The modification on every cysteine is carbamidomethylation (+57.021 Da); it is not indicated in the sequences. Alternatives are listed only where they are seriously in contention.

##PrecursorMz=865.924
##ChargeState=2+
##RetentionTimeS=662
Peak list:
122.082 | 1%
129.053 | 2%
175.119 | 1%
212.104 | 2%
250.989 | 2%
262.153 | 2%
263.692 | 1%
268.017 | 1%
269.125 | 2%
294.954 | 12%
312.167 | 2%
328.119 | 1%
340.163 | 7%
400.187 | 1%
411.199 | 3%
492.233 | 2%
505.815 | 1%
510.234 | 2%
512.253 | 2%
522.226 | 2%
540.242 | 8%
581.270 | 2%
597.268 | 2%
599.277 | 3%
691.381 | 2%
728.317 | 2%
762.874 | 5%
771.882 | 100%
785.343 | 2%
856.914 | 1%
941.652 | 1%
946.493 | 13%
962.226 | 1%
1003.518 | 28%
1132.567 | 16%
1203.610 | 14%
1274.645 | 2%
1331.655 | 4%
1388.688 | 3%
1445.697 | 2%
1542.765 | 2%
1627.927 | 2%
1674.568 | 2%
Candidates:
* TSPGGGAAEGPSAQSTISR	confident
PTMs: none
Formula: C69H115N23O29
Theoretical neutral mass: 1729.8231 Da
Backbone bonds with an ion: 12 of 18
Source protein: E3 ubiquitin-protein ligase pellino homolog 3 (PELI3, Q8N2H9)
Position in protein: 168-186
Explained peaks: 175.12 y1 | 262.15 y2 | 691.38 y6 | 946.49 y9 | 1003.52 y10 | 1132.57 y11 | 1203.61 y12 | 1274.65 y13 | 1331.66 y14 | 1388.69 y15 | 1445.70 y16 | 1542.77 y17 | 771.88 y17²⁺ | 400.19 b5 | 599.28 b8 | 728.32 b9 | 785.34 b10 | 762.87 y17-H2O²⁺ | 510.23 b7-H2O | 581.27 b8-H2O | 856.91 precursor-H2O²⁺ | 212.10 internal PGG | 269.13 internal PGGG | 340.16 internal PGGGA | 411.20 internal PGGGAA

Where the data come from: Species of origin: Homo sapiens. MS2 fragmentation method: HCD.